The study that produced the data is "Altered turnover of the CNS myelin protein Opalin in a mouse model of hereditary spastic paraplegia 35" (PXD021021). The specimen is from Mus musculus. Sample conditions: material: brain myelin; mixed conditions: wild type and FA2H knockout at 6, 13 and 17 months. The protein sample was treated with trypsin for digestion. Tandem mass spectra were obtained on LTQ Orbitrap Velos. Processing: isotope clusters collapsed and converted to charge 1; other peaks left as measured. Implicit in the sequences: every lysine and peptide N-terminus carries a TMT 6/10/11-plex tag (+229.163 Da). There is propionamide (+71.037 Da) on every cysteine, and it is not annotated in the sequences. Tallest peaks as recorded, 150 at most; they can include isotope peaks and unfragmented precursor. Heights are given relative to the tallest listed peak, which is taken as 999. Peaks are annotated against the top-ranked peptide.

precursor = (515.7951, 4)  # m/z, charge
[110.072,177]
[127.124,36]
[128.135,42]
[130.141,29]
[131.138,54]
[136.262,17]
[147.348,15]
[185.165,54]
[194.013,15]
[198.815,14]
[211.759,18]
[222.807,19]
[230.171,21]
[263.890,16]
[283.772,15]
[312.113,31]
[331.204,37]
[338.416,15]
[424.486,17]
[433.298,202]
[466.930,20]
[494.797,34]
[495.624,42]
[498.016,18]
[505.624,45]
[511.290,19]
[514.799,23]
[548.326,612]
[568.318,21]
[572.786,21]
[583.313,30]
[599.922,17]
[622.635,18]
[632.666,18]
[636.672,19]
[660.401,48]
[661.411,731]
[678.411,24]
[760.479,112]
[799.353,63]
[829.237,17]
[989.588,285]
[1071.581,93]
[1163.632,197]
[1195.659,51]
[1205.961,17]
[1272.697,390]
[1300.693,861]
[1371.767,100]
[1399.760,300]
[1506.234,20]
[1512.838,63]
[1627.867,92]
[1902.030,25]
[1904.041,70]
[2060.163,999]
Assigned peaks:
110.07,immonium H
127.12,reporter
128.14,reporter
130.14,reporter
131.14,reporter
230.17,whole tag
312.11,int(CH)
331.20,y4^2+
433.30,y2
511.29,prec-18^4+
548.33,y3
661.41,y4
760.48,y5
989.59,b4
1071.58,y7
1163.63,b5
1272.70,a6
1300.69,b6
1371.77,a7
1399.76,b7
1512.84,b8
1627.87,b9
2060.16,prec
Suggested sequence: LCKDCHVIDGK (99%)
Modified residues: only the fixed ones
Theoretical neutral mass: 2059.1527 Da
Protein: Tubulin polymerization-promoting protein (Tppp, Q7TQD2)
Observed mass: 2059.151 Da